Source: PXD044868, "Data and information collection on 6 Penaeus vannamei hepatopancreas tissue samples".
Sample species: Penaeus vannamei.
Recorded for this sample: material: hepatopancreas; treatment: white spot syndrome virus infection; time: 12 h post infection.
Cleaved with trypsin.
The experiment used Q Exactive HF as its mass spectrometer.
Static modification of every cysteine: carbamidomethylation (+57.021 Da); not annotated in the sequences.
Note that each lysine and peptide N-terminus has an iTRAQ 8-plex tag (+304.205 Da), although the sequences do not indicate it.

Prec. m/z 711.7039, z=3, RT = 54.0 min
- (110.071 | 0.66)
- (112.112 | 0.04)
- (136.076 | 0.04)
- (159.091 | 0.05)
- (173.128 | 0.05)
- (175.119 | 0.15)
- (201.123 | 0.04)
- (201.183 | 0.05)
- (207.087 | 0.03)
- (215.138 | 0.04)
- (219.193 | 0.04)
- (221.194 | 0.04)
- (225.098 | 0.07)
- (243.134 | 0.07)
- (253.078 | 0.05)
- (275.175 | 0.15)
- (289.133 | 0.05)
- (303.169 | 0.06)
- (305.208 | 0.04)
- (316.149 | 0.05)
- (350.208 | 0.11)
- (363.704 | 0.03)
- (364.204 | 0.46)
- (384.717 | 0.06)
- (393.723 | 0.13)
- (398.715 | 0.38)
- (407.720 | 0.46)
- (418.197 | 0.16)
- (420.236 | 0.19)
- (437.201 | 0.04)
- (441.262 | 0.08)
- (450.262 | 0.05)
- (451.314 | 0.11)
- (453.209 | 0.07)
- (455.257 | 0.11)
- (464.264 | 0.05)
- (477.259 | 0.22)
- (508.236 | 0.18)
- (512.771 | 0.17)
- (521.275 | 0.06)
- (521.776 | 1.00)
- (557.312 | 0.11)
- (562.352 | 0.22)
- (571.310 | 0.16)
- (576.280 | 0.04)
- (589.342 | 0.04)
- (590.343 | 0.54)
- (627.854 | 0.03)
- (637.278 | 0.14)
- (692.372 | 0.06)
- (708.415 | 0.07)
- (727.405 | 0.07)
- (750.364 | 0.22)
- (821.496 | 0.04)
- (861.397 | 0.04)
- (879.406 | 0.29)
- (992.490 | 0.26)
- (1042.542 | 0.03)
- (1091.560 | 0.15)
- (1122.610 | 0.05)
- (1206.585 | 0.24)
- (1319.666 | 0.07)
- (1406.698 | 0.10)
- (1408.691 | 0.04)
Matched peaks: y1 = 175.119; y3 = 437.201; y4 = 508.236; y5 = 637.278; y6 = 750.364; y7 = 879.406; y8 = 992.490; y9 = 1091.560; y10 = 1206.585; y11 = 1319.666; y12 = 1406.698; b1 = 420.236; b2 = 477.259; b3 = 590.343; b4 = 727.405; b4++ = 364.204; b5++ = 407.720; b6++ = 464.264; b7 = 1042.542; b7++ = 521.776; b8++ = 571.310; b9++ = 627.854; b10++ = 692.372; y2-NH3 = 289.133; y7-H2O = 861.397; b5-H2O++ = 398.715; b6-H2O++ = 455.257; b7-H2O++ = 512.771; a3 = 562.352; internal SI-CO = 173.128; internal SI = 201.123; internal HS-H2O = 207.087; internal LE-CO = 215.138; internal HS = 225.098; internal LE = 243.134; internal SID = 316.149; internal HSID = 453.209; H immonium = 110.071
Peptide matches:
  DGIHSIDVLELEAMMR [99%]
Chemical formula: C84[13C]7H153N24[15N]O29S2 | Monoisotopic mass: 2132.0913 Da | Share of listed intensity explained: 80% | Bond coverage: 14 of 15 | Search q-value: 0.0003 | Protein's organism: Penaeus vannamei | Residues whose order the peaks leave open: none